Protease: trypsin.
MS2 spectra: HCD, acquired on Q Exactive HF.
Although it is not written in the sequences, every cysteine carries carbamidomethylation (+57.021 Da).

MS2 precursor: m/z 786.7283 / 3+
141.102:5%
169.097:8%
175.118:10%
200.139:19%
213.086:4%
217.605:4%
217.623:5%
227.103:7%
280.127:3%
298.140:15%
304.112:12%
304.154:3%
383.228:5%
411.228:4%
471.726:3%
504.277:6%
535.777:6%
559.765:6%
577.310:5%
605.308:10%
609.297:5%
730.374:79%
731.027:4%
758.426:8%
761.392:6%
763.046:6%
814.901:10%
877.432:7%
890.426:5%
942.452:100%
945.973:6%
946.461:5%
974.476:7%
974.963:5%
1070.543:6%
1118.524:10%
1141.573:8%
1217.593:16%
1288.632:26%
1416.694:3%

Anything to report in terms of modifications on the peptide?
The answer is no.

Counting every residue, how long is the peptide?
23 amino acid residues.

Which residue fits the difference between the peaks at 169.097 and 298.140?
The two peaks differ by 129.043; this matches glutamate (E), residue mass 129.043.

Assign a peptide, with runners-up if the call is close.
APELGHGVEGGNVAKPDPEVTER
Reliability: confident

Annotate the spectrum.
141.10,a2
169.10,b2
175.12,y1
200.14,int(AK)
213.09,int(PD)
227.10,int(PE)
280.13,b3-H2O
298.14,b3
383.23,a4
411.23,b4
471.73,y8(2+)
504.28,y4
535.78,y9(2+)
559.77,b12(2+)
577.31,a6
605.31,b6
609.30,b13(2+)
730.37,y6
761.39,b8
763.05,y22(3+)
814.90,b17(2+)
877.43,y17(2+)
890.43,b9
942.45,y8
945.97,y18(2+)
974.48,y19(2+)
1070.54,y9
1118.52,b12
1141.57,y10
1217.59,b13
1288.63,b14